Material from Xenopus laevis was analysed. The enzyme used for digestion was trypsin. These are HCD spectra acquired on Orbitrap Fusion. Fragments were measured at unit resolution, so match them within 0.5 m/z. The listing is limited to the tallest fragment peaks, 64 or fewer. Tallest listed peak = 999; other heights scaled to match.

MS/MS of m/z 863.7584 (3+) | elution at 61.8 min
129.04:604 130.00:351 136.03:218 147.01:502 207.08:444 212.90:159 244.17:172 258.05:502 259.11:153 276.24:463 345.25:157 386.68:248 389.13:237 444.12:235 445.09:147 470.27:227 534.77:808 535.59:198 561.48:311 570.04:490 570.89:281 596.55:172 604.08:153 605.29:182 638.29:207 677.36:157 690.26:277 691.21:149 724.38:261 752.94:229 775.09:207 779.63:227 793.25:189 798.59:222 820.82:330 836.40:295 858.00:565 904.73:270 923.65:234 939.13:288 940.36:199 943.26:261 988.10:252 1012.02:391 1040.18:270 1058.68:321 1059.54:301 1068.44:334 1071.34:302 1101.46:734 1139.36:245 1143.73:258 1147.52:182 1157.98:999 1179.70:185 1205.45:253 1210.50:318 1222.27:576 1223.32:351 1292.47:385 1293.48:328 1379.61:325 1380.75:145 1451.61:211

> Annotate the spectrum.
129.04 y(1)-H2O+ | 147.01 y(1)+ | 276.24 y(2)+ | 389.13 y(3)+ | 470.27 b(8)++ | 534.77 b(9)++ | 690.26 y(12)++ | 724.38 b(6)+ | 793.25 b(7)-H2O+ | 820.82 y(22)+++ | 858.00 precursor-H2O+++ | 988.10 b(18)++ | 1058.68 y(9)+ | 1068.44 b(9)+ | 1101.46 b(20)++ | 1139.36 b(10)+ | 1157.98 b(21)++ | 1205.45 y(10)+ | 1210.50 b(11)+ | 1222.27 b(22)++ | 1292.47 y(11)+ | 1293.48 y(11)+ isotope | 1379.61 y(12)+ | 1380.75 y(12)+ isotope

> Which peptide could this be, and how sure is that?
#1 EGFRFSSQEAASSFGDDRLLIEK, probability 0.99

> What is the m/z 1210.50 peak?
The peak at m/z 1210.50 belongs to b(11)+, i.e. the first 11 residues (EGFRFSSQEAA), charge 1+.